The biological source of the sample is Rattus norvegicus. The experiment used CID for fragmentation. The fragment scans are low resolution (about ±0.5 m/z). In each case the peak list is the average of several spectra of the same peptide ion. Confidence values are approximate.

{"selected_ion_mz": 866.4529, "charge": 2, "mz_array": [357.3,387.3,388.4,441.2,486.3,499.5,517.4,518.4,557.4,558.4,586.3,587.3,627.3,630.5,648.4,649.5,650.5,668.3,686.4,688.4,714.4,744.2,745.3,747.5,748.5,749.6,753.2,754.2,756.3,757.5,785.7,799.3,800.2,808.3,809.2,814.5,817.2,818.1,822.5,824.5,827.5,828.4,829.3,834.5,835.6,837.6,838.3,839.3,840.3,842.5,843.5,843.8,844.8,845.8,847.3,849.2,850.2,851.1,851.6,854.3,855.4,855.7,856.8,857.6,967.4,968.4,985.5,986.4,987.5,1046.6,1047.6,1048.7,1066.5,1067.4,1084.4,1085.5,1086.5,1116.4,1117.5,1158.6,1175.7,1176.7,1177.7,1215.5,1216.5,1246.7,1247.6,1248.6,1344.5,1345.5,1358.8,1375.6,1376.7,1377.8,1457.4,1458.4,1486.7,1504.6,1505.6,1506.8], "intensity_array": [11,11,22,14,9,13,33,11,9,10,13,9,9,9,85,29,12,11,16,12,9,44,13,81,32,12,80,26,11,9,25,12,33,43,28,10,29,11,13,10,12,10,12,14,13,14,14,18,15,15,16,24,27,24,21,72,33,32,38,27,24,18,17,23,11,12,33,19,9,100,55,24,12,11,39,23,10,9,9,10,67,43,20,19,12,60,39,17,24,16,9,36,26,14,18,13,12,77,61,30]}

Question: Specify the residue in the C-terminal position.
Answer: The residue is lysine (K).

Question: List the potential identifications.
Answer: VQEEAEWLVMELKK (prob. 0.99)

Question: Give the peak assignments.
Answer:
357.3	b3
388.4	y3
486.3	b4
517.4	y4
518.4	y4 isotope
557.4	b5
648.4	y5
649.5	y5 isotope
668.3	b6-H2O
686.4	b6
688.4	y11++
747.5	y6
748.5	y6 isotope
753.2	y12++
842.5	y7-H2O
843.5	y7-NH3
854.3	b7-H2O
857.6	prec-H2O++
967.4	b8-H2O
985.5	b8
986.4	b8 isotope
1046.6	y8
1047.6	y8 isotope
1066.5	b9-H2O
1084.4	b9
1085.5	b9 isotope
1158.6	y9-NH3
1175.7	y9
1176.7	y9 isotope
1215.5	b10
1216.5	b10 isotope
1246.7	y10
1247.6	y10 isotope
1375.6	y11
1376.7	y11 isotope
1504.6	y12
1505.6	y12 isotope

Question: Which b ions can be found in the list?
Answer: b3, b4, b5, b6, b8, b9 and b10.

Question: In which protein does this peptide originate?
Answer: Cytochrome P450 2C12, female-specific (Cyp2c12, P11510), residues 145 to 158.